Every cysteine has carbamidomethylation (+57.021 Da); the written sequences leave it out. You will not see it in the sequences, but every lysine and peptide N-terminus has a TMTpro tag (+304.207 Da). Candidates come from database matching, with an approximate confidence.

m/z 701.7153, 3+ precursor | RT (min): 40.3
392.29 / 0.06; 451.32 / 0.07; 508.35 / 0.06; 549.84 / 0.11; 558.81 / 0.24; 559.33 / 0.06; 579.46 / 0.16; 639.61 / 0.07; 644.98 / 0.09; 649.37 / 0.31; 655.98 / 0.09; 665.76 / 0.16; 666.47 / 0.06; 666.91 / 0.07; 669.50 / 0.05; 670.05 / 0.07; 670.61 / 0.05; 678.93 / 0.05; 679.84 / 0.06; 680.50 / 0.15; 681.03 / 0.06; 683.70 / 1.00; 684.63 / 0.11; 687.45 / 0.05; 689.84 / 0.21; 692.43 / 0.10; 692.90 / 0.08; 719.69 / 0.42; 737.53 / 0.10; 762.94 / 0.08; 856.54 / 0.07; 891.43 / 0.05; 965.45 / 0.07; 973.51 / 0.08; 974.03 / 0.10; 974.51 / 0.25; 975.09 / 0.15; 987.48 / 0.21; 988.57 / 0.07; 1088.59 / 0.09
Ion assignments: y1 at 451.32 | y3 at 579.46 | y4 at 680.50 | y7 2+ at 508.35 | y8 2+ at 558.81 | y14 2+ at 856.54 | b1 at 392.29 | b7 at 987.48 | b8 at 1088.59 | b12 2+ at 762.94 | y8-H2O 2+ at 549.84 | y10-H2O 2+ at 655.98 | b7 13C at 988.57
Proposed peptides:
1. SPQTGPDTPTHTGAK, firm, 99%
PTMs: only the fixed ones
Elemental formula: C78[13C]14H149N21[15N]4O30
Calculated monoisotopic mass: 2102.1253 Da
From protein: Alpha-1,2-mannosidase (KY5_6162c, A0A291QH95)
Position in protein: 704-718
Protein's organism: Streptomyces formicae
Neutral mass: 2102.124 Da

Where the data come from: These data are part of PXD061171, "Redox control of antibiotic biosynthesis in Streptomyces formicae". The sample was prepared from Streptomyces formicae. Recorded for this sample: material: whole-cell biomass; medium: SFM agar; time: 5 days growth. Peptides were generated by digestion with trypsin. Instrument and fragmentation method: Orbitrap Eclipse, CID. MS2 resolution: low (0.5 m/z tolerance).